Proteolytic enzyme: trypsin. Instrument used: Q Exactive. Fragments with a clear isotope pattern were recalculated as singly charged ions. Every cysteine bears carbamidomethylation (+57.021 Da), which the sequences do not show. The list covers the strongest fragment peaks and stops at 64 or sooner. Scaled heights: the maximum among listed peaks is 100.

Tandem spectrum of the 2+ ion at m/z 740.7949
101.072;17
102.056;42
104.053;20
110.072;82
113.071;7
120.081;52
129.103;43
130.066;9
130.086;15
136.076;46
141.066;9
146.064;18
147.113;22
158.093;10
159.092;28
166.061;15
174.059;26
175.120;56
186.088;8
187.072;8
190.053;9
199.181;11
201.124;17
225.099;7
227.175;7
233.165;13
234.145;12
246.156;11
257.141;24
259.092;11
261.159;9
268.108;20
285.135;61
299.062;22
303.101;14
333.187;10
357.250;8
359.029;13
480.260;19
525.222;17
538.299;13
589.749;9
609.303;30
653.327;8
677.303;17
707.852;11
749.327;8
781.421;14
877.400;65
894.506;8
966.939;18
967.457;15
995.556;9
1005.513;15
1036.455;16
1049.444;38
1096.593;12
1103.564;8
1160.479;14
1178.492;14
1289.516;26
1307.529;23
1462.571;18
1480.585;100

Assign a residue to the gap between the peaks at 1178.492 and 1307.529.
The spacing of 129.037 matches glutamate (E), whose residue mass is 129.043.

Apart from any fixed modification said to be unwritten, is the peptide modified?
Yes, namely acetylation on the N-terminus.

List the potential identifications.
[+42.0106]-MEEGDHMEFSAR
Chance of being right: 99%
Next best: none

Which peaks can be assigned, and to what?
y1 (175.120), y2 (246.156), y3 (333.187), y4 (480.260), y5 (609.303), y7 (877.400), y9 (1049.444), y9(2+) (525.222), y10 (1178.492), y10(2+) (589.749), y11 (1307.529), b1 (174.059), b2 (303.101), y1-NH3 (158.093), y10-H2O (1160.479), y11-H2O (1289.516), a1 (146.064), precursor (1480.585), internal EG (187.072), internal EE (259.092), immonium E (102.056), immonium M (104.053), immonium H (110.072), immonium F (120.081)

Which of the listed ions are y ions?
y1, y2, y3, y4, y5, y7, y9, y10 and y11.

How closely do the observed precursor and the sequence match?
Theoretical m/z 740.7952; mass error -0.4 ppm.

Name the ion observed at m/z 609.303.
The peak at m/z 609.303 comes from y5, that is, the last 5 residues (EFSAR), charge 1+.